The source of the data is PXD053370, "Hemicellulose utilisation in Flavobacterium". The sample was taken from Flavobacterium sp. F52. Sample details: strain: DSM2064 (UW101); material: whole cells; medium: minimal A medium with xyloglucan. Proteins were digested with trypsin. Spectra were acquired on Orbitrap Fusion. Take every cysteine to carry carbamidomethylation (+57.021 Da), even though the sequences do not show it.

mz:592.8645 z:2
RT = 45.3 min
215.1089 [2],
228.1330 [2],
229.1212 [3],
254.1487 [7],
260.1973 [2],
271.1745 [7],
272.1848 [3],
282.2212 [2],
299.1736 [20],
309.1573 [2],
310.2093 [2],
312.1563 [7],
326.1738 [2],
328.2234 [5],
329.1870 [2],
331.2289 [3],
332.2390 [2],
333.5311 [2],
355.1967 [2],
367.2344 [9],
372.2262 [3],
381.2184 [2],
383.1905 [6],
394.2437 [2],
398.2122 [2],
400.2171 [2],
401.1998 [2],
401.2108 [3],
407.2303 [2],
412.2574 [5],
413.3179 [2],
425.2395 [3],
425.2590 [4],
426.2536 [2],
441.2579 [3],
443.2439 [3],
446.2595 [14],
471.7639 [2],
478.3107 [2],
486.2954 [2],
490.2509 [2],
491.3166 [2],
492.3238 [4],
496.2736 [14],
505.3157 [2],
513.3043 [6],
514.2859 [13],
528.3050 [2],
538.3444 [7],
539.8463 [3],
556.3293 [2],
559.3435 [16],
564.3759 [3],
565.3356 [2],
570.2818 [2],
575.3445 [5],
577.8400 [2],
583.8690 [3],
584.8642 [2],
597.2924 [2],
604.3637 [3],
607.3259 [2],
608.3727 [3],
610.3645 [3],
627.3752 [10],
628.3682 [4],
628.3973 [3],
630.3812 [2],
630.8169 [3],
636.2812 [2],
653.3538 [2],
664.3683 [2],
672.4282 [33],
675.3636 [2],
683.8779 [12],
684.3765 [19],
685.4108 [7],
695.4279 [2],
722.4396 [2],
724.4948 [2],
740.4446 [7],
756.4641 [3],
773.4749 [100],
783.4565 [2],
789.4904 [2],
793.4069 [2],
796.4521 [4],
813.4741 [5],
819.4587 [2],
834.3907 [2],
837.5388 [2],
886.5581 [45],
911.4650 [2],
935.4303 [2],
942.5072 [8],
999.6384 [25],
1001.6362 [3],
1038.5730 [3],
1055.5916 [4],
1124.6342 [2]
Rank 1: ANLLTLLDAIK
Conf.: confident, 99%
Molecular formula: C54H97N13O16; Monoisotopic mass: 1183.7176 Da; Precursor error: -2.7 ppm; Matched intensity: 53%; Stretches of unproven order: A1-N2, I10-K11
Peaks accounted for: 228.1330 internal NL; 260.1973 y2; 271.1745 a3; 299.1736 b3; 310.2093 internal LLT-H2O; 328.2234 internal LLT; 331.2289 y3; 394.2437 b4-H2O; 412.2574 b4; 446.2595 y4; 491.3166 y9-H2O 2+; 496.2736 b5-NH3; 513.3043 b5; 559.3435 y5; 583.8690 precursor-H2O 2+; 608.3727 b6-H2O; 672.4282 y6; 722.4396 b7-NH3; 756.4641 y7-NH3; 773.4749 y7; 886.5581 y8; 999.6384 y9